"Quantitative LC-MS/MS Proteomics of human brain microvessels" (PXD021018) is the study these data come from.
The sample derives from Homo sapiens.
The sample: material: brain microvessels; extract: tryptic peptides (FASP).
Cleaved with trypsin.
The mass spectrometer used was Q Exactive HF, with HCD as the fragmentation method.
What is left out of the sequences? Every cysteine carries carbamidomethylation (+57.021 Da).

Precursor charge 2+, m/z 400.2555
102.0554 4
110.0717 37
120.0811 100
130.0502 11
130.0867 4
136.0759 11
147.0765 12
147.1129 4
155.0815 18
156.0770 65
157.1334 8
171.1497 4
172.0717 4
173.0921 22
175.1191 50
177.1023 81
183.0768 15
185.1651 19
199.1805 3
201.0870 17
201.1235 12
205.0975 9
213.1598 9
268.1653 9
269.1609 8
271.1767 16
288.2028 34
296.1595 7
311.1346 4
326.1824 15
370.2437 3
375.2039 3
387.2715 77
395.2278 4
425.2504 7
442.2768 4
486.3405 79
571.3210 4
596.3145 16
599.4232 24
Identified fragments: y1 +R 175.12, y2 +I 288.20, y3 +V 387.27, y4 +V 486.34, y5 +I 599.42, b2 +EA 201.09, y2-17 271.18, y3-17 370.24, b2-18 183.08, b3-18 296.16, b4-18 395.23, a1 102.06, a2 173.09, internal-IV-28 185.17, internal-IV 213.16
Ranked matches: {"EAIVVIR": "confident"}
Modifications: none; Chemical formula: C36H66N10O10; Calculated monoisotopic mass: 798.4963 Da; Explained intensity: 46%; Bond coverage: 5 of 6; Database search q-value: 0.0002; From protein: AP-2 complex subunit beta (AP2B1, P63010); Residues: 409-415; Precursor neutral mass: 798.496 Da; Order taken from the database: E1-A2